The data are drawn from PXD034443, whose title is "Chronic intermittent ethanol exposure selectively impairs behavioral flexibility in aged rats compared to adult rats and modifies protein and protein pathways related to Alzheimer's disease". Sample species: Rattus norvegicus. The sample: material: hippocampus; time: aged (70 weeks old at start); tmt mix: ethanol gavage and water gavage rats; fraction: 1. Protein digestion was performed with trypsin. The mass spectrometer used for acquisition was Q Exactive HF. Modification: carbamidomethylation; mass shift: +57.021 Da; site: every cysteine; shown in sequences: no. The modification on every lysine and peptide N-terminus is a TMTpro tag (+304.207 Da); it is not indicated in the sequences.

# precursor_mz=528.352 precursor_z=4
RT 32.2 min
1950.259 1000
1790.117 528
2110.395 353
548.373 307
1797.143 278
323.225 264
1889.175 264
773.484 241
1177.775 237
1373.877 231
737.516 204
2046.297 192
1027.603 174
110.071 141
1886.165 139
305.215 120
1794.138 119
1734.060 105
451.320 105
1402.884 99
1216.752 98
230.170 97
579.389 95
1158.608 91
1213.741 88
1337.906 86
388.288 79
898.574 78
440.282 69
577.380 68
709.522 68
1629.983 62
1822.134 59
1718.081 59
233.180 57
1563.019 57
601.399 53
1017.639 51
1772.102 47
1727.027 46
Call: KPAKPQPK
Confidence: almost certain
Modified residues: only the fixed ones
Intensity explained: 27%
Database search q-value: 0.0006
Order taken from the database: P2-K4, P5-Q6
Fragment annotation:
305.215  whole tag
451.320  y1
548.373  y2
709.522  a1
737.516  b1
773.484  y4
1337.906  b4
1373.877  y7
1563.019  b6
2110.395  p